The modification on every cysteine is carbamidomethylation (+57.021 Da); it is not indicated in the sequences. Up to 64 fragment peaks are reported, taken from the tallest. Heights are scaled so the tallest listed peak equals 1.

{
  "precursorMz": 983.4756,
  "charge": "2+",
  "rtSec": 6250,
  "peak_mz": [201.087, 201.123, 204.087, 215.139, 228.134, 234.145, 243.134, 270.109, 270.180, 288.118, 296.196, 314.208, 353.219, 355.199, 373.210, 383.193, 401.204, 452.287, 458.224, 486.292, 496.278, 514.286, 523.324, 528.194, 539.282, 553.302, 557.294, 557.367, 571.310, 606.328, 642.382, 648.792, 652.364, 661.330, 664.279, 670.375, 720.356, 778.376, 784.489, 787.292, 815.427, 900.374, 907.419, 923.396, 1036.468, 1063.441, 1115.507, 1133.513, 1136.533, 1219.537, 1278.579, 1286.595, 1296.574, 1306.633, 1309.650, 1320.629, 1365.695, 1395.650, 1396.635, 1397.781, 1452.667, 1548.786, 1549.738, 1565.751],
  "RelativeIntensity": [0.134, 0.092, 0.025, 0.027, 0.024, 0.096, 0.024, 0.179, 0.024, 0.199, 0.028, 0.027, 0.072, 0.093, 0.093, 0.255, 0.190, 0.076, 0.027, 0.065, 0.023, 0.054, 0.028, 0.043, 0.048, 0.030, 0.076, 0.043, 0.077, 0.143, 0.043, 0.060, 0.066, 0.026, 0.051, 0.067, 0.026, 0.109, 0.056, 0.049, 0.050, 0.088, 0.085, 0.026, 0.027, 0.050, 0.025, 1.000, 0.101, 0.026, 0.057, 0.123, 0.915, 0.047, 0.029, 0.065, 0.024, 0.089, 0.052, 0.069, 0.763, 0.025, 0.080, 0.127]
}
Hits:
1) AESLIGVYPEQ[Deamidated]GDCVISK (confident, 99%)
Chemical formula: C85H136N20O31S | Monoisotopic mass: 1964.9401 Da | Bond coverage: 12 of 17 | Neutral mass: 1964.937 Da | Stretches of unproven order: A1-E2, G12-D13, C14-I16, S17-K18
Ion assignments:
b2	201.09
int(SL)	201.12
y2	234.15
b3-H2O	270.11
int(IGV)	270.18
b3	288.12
int(SLI-H2O)	296.20
int(SLI)	314.21
a4	373.21
b4-H2O	383.19
b4	401.20
a5	486.29
b5-H2O	496.28
b5	514.29
int(PEQ[Deamidated]GD)	528.19
b6-H2O	553.30
b6	571.31
y5	606.33
a7	642.38
y11 2+	648.79
b7-H2O	652.36
b7	670.38
y7	778.38
b8-H2O	815.43
y8	907.42
y9	1036.47
y10-H2O	1115.51
y10	1133.51
y11	1296.57
y12	1395.65
y13	1452.67
y14	1565.75

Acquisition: Sample species: Homo sapiens. Recorded for this sample: run type: fraction series; material: cell lysate tryptic digest; method: 2D SCX-RP UHPLC-MS/MS, long gradients; fraction: SCX 10 mM salt step. Digested with trypsin. Precursor fragmentation: HCD.